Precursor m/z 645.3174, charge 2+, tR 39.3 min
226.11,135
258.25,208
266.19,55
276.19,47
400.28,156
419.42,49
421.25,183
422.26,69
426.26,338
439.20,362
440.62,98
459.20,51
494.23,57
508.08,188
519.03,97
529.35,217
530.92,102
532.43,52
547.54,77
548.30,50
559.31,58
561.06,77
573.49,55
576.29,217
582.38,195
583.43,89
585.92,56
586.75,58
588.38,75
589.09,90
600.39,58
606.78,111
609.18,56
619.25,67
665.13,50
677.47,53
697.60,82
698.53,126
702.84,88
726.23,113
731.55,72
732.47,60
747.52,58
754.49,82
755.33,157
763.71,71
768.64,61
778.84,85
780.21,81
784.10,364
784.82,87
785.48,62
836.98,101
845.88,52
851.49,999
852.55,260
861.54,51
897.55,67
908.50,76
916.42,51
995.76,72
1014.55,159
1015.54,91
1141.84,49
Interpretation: QFYPGAPEAGRP
Confidence in the match: near certain, 98%
Mods: none | Calculated mass: 1288.6200 Da | Bonds covered: 5 of 11 | Precursor neutral mass: 1288.620 Da
What each peak is: 258.25: b2-H2O, 276.19: b2, 400.28: y4, 421.25: b3-H2O, 426.26: y9++, 439.20: b3, 508.08: y10++, 529.35: y5, 576.29: b5-NH3, 754.49: y8, 851.49: y9, 852.55: y9 M+1, 1014.55: y10, 1015.54: y10 M+1

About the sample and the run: The sample analysed here came from Sus scrofa domesticus. The study characterises the proteomes of boar epididymal spermatozoa, ejaculated spermatozoa and seminal plasma to identify seminal plasma proteins bound to ejaculated sperm. Pooled samples from several boars were separated by SDS-PAGE into 20 gel bands each, and each band was analysed by nanoLC-MS/MS, in technical triplicate for the sperm samples. Experimental condition: strain: Pietrain; material: epididymal spermatozoa; health: mature fertile; fraction: gel band 18; extract: SDS extraction, SDS-PAGE in-gel tryptic digest. The proteins were cleaved with trypsin. MS/MS on LTQ Orbitrap Velos, fragmentation by CID. Low-resolution MS/MS; allow 0.5 m/z on fragment masses.